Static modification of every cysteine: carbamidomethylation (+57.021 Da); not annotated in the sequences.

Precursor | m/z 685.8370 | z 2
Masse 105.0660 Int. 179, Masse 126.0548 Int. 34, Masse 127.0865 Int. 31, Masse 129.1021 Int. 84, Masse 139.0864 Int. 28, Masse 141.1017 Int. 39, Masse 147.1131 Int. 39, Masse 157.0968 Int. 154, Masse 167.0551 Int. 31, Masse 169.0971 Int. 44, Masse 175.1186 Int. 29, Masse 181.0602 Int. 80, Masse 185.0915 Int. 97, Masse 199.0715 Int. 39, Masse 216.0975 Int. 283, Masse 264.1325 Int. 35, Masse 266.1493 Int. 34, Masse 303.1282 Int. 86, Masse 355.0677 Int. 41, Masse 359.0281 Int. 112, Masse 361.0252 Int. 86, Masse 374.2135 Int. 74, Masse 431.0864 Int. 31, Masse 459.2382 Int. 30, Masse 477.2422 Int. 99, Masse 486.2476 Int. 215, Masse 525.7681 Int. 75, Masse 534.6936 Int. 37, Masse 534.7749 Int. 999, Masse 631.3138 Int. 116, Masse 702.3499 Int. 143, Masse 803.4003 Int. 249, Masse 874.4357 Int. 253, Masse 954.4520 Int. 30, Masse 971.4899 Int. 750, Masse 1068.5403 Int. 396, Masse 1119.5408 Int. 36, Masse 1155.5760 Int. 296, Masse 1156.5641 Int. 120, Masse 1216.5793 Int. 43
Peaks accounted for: 175.1186 = y1 +R; 374.2135 = y3 +AQ; 631.3138 = y5 +QE; 702.3499 = y6 +A; 803.4003 = y7 +T; 874.4357 = y8 +A; 971.4899 = y9 +P; 486.2476 = y9++; 1068.5403 = y10 +P; 534.7749 = y10++; 1155.5760 = y11 +S; 216.0975 = b2 +SQ; 303.1282 = b3 +S; 477.2422 = y9-H2O++; 525.7681 = y10-H2O++; 199.0715 = b2-NH3; 141.1017 = internal PA-CO; 157.0968 = internal SP-CO; 169.0971 = internal PA; 185.0915 = internal SP; 266.1493 = internal PPA
Sequence: SQSPPATAQEAQR (99%)
Theoretical neutral mass: 1369.6586 Da
Precursor mass error: +0.6 ppm
Share of listed intensity explained: 80%
Bond coverage: 9 of 12
Protein: COL6A (MEDL_15812, A0A8S3QWQ5)
Position in protein: 672-684
Stretches of unproven order: S1-Q2, Q9-E10, A11-Q12

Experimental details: Sample from Mytilus edulis. Sample details: material: digestive gland mitochondria; extract: phosphoprotein enrichment; treatment: normoxic control. Protein cleavage by trypsin. Data acquired on Q Exactive.